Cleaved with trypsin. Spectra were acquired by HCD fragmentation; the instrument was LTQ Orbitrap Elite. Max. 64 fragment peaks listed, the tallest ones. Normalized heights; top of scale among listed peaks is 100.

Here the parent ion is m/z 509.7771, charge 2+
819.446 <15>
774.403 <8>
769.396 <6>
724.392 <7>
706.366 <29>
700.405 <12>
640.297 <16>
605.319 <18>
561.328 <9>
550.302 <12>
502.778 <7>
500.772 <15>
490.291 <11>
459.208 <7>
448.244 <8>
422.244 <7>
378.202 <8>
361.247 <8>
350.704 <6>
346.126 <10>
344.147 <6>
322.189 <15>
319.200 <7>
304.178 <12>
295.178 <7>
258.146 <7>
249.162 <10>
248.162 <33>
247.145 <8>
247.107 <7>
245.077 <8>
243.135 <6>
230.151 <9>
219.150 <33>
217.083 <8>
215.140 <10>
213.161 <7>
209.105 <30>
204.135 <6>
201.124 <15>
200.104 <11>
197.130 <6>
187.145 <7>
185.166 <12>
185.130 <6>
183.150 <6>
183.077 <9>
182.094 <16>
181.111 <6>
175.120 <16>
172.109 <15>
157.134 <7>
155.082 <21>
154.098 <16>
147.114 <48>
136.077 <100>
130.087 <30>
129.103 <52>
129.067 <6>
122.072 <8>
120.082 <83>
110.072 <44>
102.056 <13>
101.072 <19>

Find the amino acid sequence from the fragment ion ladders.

Neutral precursor mass: 1017.540 Da, from m/z 509.7771 at charge 2+.

The y-ion series, read from the C-terminus, with a start of 19.018 (water plus a proton):
y1 147.114: +128.096 = K
y2 248.162: +101.048 = T
y3 361.247: +113.085 = L/I
y4 490.291: +129.044 = E
y5 605.319: +115.028 = D
y6 706.366: +101.047 = T
y7 819.446: +113.080 = L/I
MH+ exceeds the last y ion by 199.10, corresponding to possibly A + Q (order not shown)

These singly charged ions give only part of the sequence: (199.10 Da)LTDELTK. Each L may be isoleucine.

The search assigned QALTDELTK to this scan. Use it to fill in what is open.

The gap of 199.10 is QA, calculated 199.096.
The peptide's calculated mass is 1017.534 Da.

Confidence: 99%
Peak identities: a1 at 101.072; imm(E) at 102.056; y1-H2O at 129.103; y1-NH3 at 130.087; y1 at 147.114; a2 at 172.109; b2-H2O at 182.094; b2-NH3 at 183.077; b2 at 200.104; y2-H2O at 230.151; y2 at 248.162; b3-H2O at 295.178; TDE internal at 346.126; y3 at 361.247; LTDE internal at 459.208; y4 at 490.291; parent-H2O++ at 500.772; y5 at 605.319; b6-H2O at 640.297; y6 at 706.366; y7 at 819.446